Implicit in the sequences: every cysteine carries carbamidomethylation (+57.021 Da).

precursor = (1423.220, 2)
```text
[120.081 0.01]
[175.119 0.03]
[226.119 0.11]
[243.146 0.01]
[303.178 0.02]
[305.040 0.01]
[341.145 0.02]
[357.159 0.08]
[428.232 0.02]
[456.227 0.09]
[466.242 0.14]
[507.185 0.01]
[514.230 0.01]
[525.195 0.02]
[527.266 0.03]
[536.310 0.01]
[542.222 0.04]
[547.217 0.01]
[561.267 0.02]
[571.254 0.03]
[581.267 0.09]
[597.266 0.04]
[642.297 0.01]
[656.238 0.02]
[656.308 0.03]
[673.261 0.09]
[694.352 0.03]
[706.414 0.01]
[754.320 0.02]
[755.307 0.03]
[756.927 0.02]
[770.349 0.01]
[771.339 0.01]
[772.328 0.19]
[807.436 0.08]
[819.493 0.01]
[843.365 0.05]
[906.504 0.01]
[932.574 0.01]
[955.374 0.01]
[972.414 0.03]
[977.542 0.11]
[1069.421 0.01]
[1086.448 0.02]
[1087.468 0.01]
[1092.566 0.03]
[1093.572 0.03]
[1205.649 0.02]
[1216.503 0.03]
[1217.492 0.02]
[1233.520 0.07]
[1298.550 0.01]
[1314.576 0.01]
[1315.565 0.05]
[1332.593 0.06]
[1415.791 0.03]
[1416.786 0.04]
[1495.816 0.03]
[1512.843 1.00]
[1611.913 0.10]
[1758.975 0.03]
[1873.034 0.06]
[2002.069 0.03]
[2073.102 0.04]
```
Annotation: 175.119 y1, 303.178 y2, 466.242 y3, 581.267 y4, 694.352 y5, 807.436 y6, 906.504 y7, 977.542 y8, 1092.566 y9, 1205.649 y10, 1415.791 y12, 1512.843 y13, 756.927 y13++, 1611.913 y14, 1758.975 y15, 1873.034 y16, 2002.069 y17, 2073.102 y18, 542.222 b5, 673.261 b6, 772.328 b7, 843.365 b8, 972.414 b9, 1086.448 b10, 1233.520 b11, 1332.593 b12, 1495.816 y13-NH3, 525.195 b5-NH3, 656.238 b6-NH3, 754.320 b7-H2O, 755.307 b7-NH3, 955.374 b9-NH3, 1069.421 b10-NH3, 1216.503 b11-NH3, 1314.576 b12-H2O, 1315.565 b12-NH3, 226.119 internal PQ, 341.145 internal DPQ, 357.159 internal PQM, 456.227 internal PQMV, 527.266 internal PQMVA, 536.310 internal PPLLD, 656.308 internal PQMVAE, 120.081 imm. F, 1093.572 y9 iso1, 1416.786 y12 iso1
Sequences that fit: {"SNDPQMVAENFVPPLLDAVLIDYQR selected as M+1": 0.90}
Modified residues: none | Backbone bonds with an ion: 19 of 24 | Source protein: Exportin-1 (XPO1, O14980)

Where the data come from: This one is from Homo sapiens. Digest: trypsin. Note that fragmentation was by HCD.